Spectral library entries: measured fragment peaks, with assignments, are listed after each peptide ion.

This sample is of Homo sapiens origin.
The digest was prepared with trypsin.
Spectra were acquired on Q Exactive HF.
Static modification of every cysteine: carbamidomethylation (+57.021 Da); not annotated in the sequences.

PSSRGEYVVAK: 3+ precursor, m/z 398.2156
110.072	9	?
129.102	100	y1-H2O
130.086	70	y1-NH3
136.076	30	imm(Y)
143.118	9	?
147.113	80	y1
159.092	28	?
166.113	39	?
175.119	25	?
185.092	8	b2
187.144	59	?
198.087	39	?
200.139	8	y2-H2O
207.113	35	?
218.150	63	y2
279.146	7	?
297.155	10	?
317.218	10	y3
375.180	18	?
380.191	26	?
381.174	25	?
389.179	29	b7 2+
389.734	9	?
424.715	37	?
504.778	8	y9 2+
548.290	57	y10 2+
581.268	42	?
589.365	21	?
592.281	8	?
614.286	9	b6
680.299	29	?
751.379	9	?
777.352	55	b7
779.366	47	?
848.423	18	a8
850.427	11	?
876.424	56	b8
878.433	40	?
921.481	8	?
949.468	18	?
Chance of being right: 99%

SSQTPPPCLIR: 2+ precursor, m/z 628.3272
101.071	35	imm(Q)
110.071	8	?
129.066	4	?
129.102	17	?
175.072	5	b2
175.119	7	y1
185.092	4	?
208.544	6	?
212.103	6	int(QT-H2O)
213.088	12	?
221.128	5	?
230.114	5	int(QT)
244.093	18	?
285.121	7	b3-H2O
305.977	6	?
378.215	19	y6 2+
386.170	4	b4-H2O
404.179	7	b4
426.741	31	y7 2+
477.751	4	?
658.372	14	y5
755.420	30	y6
782.383	4	?
804.371	3	?
835.458	4	y7-NH3
852.475	100	y7
953.520	16	y8
Chance of being right: 99%

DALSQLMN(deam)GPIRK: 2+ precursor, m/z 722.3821
129.102	38	y1-H2O
130.086	26	y1-NH3
136.075	7	?
143.118	8	?
144.065	10	?
147.113	36	y1
159.076	7	a2
169.133	10	?
187.071	39	b2
195.076	9	?
213.086	8	?
216.098	8	int(SQ)
223.071	8	?
231.097	8	?
241.081	20	?
260.198	7	?
300.155	26	b3
306.026	12	?
329.182	8	int(LSQ)
347.226	6	?
369.175	8	b4-H2O
387.187	7	b4
442.274	12	?
507.311	9	?
535.820	61	?
570.372	100	y5
590.327	34	?
593.330	9	?
685.402	43	y6
688.347	8	?
689.392	29	?
704.362	34	?
713.371	40	prec-H2O 2+
816.437	41	y7
817.476	30	?
830.940	7	?
929.519	12	y8
1144.601	24	?
1167.660	6	?
1185.651	24	?
Chance of being right: 98%

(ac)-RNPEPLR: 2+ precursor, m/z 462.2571
110.072	6	?
112.076	20	?
112.087	8	imm(R-NH3)
129.102	42	?
130.086	8	?
136.076	8	?
140.082	6	?
147.113	23	?
158.092	16	y1-NH3
175.119	100	y1
179.048	5	?
182.092	7	?
199.119	6	b1
199.180	9	?
210.087	18	?
250.086	10	?
254.114	6	?
261.198	6	?
262.203	7	?
306.178	22	y5 2+
310.661	14	?
313.162	6	b2
346.176	6	?
359.028	33	?
368.228	18	y3-NH3
385.255	63	y3
402.202	8	?
426.236	26	?
429.087	9	?
444.737	23	?
453.258	6	?
453.748	8	prec-NH3 2+
511.265	8	a4
539.259	52	b4
611.350	68	y5
697.395	9	?
708.376	6	?
721.399	32	a6
725.396	25	y6
749.392	20	b6
Chance of being right: 90%